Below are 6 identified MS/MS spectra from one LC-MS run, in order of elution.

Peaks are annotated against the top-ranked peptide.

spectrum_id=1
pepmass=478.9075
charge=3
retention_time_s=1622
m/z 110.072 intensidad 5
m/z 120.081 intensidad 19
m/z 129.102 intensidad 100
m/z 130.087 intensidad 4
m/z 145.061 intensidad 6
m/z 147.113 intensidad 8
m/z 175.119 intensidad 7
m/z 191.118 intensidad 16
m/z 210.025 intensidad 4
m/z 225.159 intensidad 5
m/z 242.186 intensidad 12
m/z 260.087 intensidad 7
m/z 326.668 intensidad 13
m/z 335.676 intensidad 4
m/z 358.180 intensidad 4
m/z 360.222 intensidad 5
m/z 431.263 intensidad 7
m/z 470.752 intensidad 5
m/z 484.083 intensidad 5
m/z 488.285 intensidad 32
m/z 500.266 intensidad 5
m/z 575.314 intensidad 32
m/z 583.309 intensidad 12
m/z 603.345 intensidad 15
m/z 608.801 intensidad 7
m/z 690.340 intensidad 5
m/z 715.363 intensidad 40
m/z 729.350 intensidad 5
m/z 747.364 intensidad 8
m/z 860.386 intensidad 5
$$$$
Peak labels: {"147.113": "y(1)", "360.222": "y(3)", "431.263": "y(4)", "488.285": "y(5)", "575.314": "y(6)", "690.340": "y(7)", "747.364": "y(8)", "242.186": "b(2)", "500.266": "b(4)", "860.386": "b(8)", "129.102": "y(1)-H2O", "130.087": "y(1)-NH3", "729.350": "y(8)-H2O", "225.159": "b(2)-NH3", "583.309": "b(5)-H2O", "335.676": "b(6)-H2O 2+", "260.087": "internal SGD"}
Potential peptides:
  KLEETSGDSGANVK (confidence 99%)

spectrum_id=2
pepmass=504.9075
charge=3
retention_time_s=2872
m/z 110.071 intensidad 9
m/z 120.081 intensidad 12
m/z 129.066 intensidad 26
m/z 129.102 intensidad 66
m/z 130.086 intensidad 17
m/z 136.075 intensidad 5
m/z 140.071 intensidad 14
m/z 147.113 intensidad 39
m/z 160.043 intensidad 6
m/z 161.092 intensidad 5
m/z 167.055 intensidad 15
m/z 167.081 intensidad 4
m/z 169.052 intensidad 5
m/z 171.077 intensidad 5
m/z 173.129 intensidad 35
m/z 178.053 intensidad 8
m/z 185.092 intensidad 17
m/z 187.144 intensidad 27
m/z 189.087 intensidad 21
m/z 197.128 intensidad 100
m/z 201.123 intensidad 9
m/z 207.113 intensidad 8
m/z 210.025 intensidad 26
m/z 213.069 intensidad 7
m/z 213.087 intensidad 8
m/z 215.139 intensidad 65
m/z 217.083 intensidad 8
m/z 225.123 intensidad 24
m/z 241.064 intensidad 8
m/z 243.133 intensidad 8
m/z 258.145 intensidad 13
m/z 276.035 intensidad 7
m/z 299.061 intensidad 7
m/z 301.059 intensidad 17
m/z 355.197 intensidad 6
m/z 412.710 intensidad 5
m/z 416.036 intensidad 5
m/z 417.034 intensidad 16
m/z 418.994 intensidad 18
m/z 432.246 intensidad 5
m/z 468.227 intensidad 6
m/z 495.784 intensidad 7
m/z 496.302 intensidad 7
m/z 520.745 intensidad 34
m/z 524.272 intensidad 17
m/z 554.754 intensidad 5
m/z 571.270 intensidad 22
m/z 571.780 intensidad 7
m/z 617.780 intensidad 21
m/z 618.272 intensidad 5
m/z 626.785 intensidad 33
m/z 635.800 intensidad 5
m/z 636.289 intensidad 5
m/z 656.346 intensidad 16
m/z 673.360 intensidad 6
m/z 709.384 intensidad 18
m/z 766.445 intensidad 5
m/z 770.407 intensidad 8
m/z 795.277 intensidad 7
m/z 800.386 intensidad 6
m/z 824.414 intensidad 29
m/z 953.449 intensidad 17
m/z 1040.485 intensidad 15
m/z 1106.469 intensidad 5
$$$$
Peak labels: {"147.113": "y(1)", "524.272": "y(4)", "709.384": "y(6)", "355.197": "y(6) 2+", "824.414": "y(7)", "412.710": "y(7) 2+", "953.449": "y(8)", "1040.485": "y(9)", "520.745": "y(9) 2+", "571.270": "y(10) 2+", "635.800": "y(11) 2+", "243.133": "b(2)", "129.102": "y(1)-H2O", "130.086": "y(1)-NH3", "258.145": "y(2)-H2O", "468.227": "y(8)-H2O 2+", "626.785": "y(11)-H2O 2+", "225.123": "b(2)-H2O", "215.139": "a(2)", "120.081": "imm. F"}
Potential peptides:
  EIETSEDGKTFEK (confidence 99%)

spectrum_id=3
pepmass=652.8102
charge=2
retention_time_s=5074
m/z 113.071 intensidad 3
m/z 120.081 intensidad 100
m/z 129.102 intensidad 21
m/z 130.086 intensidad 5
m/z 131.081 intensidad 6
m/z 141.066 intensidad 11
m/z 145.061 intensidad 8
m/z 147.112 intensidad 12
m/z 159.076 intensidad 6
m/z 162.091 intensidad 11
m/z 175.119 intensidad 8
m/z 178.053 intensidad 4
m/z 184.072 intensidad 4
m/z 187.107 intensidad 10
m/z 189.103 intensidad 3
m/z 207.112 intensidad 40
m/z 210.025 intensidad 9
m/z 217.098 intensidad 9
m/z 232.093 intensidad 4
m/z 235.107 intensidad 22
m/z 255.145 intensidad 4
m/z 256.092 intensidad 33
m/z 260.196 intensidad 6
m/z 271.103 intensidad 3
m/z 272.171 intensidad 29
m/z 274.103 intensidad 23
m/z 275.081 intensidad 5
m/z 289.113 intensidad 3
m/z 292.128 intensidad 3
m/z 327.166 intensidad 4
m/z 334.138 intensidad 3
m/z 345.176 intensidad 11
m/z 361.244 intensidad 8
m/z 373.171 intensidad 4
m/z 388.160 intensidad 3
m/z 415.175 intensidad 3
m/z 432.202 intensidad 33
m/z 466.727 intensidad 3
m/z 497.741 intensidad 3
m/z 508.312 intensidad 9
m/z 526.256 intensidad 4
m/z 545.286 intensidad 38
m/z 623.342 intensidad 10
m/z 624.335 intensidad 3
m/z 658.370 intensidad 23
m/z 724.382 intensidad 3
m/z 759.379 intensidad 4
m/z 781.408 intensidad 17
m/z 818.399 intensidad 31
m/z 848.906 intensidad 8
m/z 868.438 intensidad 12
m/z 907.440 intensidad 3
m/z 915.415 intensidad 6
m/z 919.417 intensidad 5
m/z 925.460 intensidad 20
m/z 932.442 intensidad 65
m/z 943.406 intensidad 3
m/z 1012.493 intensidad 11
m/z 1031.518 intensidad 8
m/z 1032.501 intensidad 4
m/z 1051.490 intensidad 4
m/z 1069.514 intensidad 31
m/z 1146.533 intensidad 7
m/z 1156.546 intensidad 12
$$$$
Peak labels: {"175.119": "y(1)", "272.171": "y(2)", "432.202": "y(3)", "545.286": "y(4)", "658.370": "y(5)", "818.399": "y(6)", "932.442": "y(7)", "466.727": "y(7) 2+", "1031.518": "y(8)", "1146.533": "y(9)", "159.076": "b(2)", "274.103": "b(3)", "373.171": "b(4)", "255.145": "y(2)-NH3", "415.175": "y(3)-NH3", "915.415": "y(7)-NH3", "141.066": "b(2)-H2O", "256.092": "b(3)-H2O", "131.081": "a(2)", "345.176": "a(4)", "275.081": "internal NC[+57.0215]"}
Potential peptides:
  GTDVNC[+57.0215]ILC[+57.0215]PR (confidence 99%)

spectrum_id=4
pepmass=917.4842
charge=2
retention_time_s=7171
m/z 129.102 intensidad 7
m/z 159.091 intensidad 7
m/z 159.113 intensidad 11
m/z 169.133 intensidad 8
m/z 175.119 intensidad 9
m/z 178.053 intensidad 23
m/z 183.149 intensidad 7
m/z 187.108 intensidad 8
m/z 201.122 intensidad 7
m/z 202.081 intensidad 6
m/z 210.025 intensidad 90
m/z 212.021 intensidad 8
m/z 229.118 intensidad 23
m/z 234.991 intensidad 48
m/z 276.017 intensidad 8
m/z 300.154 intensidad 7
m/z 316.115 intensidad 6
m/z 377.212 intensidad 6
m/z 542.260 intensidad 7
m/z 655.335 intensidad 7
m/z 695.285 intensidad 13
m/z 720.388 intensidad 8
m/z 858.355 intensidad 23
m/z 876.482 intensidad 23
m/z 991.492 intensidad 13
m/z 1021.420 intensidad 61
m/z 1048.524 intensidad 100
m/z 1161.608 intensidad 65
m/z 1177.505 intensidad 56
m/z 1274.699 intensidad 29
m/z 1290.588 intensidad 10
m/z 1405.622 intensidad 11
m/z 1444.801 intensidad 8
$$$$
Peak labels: {"175.119": "y(1)", "377.212": "y(3)", "720.388": "y(6)", "876.482": "y(8)", "991.492": "y(9)", "1048.524": "y(10)", "1161.608": "y(11)", "1274.699": "y(12)", "1444.801": "y(14)", "202.081": "b(2)", "542.260": "b(6)-H2O", "655.335": "b(7)-H2O"}
Potential peptides:
  SNSTGLLLGDGVTEITTR (confidence 99%)

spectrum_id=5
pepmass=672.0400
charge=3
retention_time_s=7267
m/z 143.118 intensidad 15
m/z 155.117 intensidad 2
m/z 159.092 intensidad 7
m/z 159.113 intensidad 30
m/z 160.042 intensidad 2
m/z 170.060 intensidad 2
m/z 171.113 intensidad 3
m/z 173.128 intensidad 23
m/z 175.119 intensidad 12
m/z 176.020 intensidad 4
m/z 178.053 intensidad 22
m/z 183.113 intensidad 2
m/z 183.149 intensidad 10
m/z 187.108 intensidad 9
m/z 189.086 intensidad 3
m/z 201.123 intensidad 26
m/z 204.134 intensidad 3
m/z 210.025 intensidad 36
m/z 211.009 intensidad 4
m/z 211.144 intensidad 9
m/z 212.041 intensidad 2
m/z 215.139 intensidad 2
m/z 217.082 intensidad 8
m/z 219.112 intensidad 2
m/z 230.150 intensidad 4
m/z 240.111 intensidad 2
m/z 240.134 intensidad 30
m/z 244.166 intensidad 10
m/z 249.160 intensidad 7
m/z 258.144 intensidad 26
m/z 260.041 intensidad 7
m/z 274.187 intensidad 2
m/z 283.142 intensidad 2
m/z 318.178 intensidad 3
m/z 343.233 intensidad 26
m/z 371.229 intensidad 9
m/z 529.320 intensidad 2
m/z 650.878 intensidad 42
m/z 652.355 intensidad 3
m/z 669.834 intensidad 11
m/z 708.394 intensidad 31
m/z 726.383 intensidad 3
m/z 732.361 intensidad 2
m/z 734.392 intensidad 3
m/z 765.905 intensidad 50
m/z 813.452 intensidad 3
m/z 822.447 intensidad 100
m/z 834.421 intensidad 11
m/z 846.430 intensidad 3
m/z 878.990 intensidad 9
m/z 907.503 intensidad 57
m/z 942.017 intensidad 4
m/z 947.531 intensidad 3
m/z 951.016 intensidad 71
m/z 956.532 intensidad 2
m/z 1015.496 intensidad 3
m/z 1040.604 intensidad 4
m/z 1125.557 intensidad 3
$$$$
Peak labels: {"175.119": "y(1)", "529.320": "y(9) 2+", "650.878": "y(12) 2+", "708.394": "y(13) 2+", "765.905": "y(14) 2+", "822.447": "y(15) 2+", "878.990": "y(16) 2+", "907.503": "y(17) 2+", "951.016": "y(18) 2+", "201.123": "b(2)", "258.144": "b(3)", "371.229": "b(4)", "1040.604": "y(9)-NH3", "942.017": "y(18)-H2O 2+", "183.113": "b(2)-H2O", "240.134": "b(3)-H2O", "173.128": "a(2)", "230.150": "a(3)", "343.233": "a(4)", "143.118": "internal GI-CO", "159.113": "internal SV-CO", "171.113": "internal GI", "183.149": "internal PL-CO", "187.108": "internal SV", "211.144": "internal PL"}
Potential peptides:
  ISGILDDGSVGFRQPLLAR (confidence 99%)

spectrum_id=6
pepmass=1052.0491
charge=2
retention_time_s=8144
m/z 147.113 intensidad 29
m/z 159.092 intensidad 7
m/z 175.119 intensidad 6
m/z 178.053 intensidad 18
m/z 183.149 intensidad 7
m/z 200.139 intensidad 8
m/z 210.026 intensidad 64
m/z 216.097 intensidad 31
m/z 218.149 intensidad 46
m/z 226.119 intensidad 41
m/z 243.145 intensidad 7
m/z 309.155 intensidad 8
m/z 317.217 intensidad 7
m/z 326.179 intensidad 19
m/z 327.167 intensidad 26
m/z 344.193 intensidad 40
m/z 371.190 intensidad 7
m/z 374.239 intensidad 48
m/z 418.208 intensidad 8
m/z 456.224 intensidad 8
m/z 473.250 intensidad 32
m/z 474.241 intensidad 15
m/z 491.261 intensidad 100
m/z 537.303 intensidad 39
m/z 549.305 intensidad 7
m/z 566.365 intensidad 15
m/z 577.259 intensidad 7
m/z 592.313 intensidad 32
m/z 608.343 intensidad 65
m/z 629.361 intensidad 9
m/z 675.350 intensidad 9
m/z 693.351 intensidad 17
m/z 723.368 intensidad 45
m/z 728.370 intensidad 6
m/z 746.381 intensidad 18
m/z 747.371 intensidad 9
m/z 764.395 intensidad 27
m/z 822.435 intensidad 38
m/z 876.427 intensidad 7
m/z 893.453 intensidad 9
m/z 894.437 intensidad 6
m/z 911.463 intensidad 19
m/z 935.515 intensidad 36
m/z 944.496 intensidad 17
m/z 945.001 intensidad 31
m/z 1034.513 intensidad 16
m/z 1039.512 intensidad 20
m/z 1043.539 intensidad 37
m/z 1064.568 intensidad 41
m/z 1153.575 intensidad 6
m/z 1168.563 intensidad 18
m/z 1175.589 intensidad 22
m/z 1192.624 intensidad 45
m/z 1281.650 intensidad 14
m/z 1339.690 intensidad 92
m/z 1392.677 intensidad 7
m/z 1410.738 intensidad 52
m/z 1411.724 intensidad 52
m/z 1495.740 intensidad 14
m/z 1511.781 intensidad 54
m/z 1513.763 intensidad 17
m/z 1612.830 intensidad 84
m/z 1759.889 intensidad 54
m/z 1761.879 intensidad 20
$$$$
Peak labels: {"147.113": "y(1)", "218.149": "y(2)", "317.217": "y(3)", "374.239": "y(4)", "537.303": "y(5)", "608.343": "y(6)", "723.368": "y(7)", "822.435": "y(8)", "935.515": "y(9)", "1064.568": "y(10)", "1192.624": "y(11)", "1339.690": "y(12)", "1410.738": "y(13)", "1511.781": "y(14)", "1612.830": "y(15)", "1759.889": "y(16)", "944.496": "y(17) 2+", "216.097": "b(2)", "344.193": "b(3)", "491.261": "b(4)", "592.313": "b(5)", "693.351": "b(6)", "764.395": "b(7)", "911.463": "b(8)", "1039.512": "b(9)", "1168.563": "b(10)", "1281.650": "b(11)", "1495.740": "b(13)", "200.139": "y(2)-H2O", "1175.589": "y(11)-NH3", "326.179": "b(3)-H2O", "327.167": "b(3)-NH3", "473.250": "b(4)-H2O", "474.241": "b(4)-NH3", "675.350": "b(6)-H2O", "746.381": "b(7)-H2O", "747.371": "b(7)-NH3", "893.453": "b(8)-H2O", "894.437": "b(8)-NH3", "1043.539": "parent-NH3 2+", "243.145": "internal NK", "371.190": "internal QEI", "945.001": "y(17) 2+ iso1"}
Potential peptides:
  TNKFTTAFQEIVDAYGVAK (confidence 90%)

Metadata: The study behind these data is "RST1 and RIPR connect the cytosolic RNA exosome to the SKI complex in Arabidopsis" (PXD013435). The sample derives from Arabidopsis thaliana. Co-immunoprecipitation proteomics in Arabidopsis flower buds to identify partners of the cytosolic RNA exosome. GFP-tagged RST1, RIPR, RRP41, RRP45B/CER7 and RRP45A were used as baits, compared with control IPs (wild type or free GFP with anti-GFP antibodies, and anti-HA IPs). Protease: trypsin. The data come from Q Exactive.